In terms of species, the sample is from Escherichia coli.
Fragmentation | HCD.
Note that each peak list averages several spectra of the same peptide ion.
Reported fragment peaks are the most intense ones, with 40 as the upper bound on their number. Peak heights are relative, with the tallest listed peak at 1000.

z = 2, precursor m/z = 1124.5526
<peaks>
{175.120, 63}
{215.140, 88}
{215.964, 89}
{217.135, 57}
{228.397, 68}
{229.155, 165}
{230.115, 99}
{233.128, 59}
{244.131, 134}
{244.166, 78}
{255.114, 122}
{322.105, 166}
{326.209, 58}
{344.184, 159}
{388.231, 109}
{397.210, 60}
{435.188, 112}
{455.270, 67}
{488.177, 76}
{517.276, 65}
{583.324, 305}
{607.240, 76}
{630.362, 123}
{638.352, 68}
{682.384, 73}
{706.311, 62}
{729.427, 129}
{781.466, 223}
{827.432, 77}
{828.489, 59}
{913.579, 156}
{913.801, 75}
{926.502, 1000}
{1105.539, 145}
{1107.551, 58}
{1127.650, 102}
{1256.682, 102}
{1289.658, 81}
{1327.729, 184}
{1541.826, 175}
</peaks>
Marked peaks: y12 (1327.73), y14 (1541.83), y6 (729.43), y5 (630.36), y3 (388.23), y10 (1127.65), y11 (1256.68), y4 (517.28), y1 (175.12)
ID: DYLD[Carboxy]GVDVAEGELVVLENVR (almost certain, 99%)
Modifications: carboxylation on D4
Theoretical neutral mass: 2247.0907 Da
Explained intensity: 20%
Protein match: Phosphoglycerate kinase (pgk, P0A799)
Residues whose order the peaks leave open: D1-V6, D7-V8, G11-V14, N18-V19